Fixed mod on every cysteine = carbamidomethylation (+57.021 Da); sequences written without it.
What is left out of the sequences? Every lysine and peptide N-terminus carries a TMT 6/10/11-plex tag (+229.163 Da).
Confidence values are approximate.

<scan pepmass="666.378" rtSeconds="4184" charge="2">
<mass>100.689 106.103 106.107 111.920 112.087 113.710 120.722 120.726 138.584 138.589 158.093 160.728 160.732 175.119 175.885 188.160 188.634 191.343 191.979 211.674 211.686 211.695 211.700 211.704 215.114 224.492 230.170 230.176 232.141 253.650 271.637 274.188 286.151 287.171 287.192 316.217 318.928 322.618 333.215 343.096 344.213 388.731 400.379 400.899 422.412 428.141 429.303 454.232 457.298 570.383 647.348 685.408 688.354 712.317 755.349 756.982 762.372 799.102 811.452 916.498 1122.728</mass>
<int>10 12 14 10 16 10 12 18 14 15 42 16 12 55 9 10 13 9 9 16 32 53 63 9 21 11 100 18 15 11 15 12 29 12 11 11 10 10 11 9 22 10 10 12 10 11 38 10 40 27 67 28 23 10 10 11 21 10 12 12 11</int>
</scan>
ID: GGLLN(deam)GSSLAGR
Probability: 0.99
Alternatives: none in contention
Modified residues: deamidation on N5
Monoisotopic mass: 1330.7408 Da
Intensity explained: 48%
Precursor neutral mass: 1330.741 Da
Peak annotations: 230.170 is tag ion; 647.348 is y7; 175.119 is y1; 158.093 is y1-NH3; 457.298 is b3; 429.303 is a3; 286.151 is y3-NH3; 685.408 is b5; 570.383 is b4; 344.213 is b2; 215.114 is y2-NH3; 762.372 is y8; 112.087 is immonium R-NH3; 232.141 is y2; 916.498 is b8; 811.452 is b7-H2O; 287.192 is b1; 316.217 is a2

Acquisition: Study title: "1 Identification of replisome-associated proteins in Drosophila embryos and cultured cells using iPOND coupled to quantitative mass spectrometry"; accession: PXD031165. The sample comes from Drosophila melanogaster. iPOND (isolation of proteins on nascent DNA) coupled to TMT quantitative proteomics was used to identify replication fork-associated proteins in post-MZT Drosophila embryos and cultured S2 cells. EdU pulse-labelled samples were compared with thymidine chase controls across biological replicates multiplexed in one TMT experiment per system. Sample details: material: whole embryos; time: 3-5 h after egg laying (post-MZT); extract: iPOND streptavidin pull-down of EdU-labelled nascent chromatin; multiplexed conditions: EdU pulse and thymidine chase replicates. Proteins were proteolysed with trypsin. The data were collected using HCD fragmentation.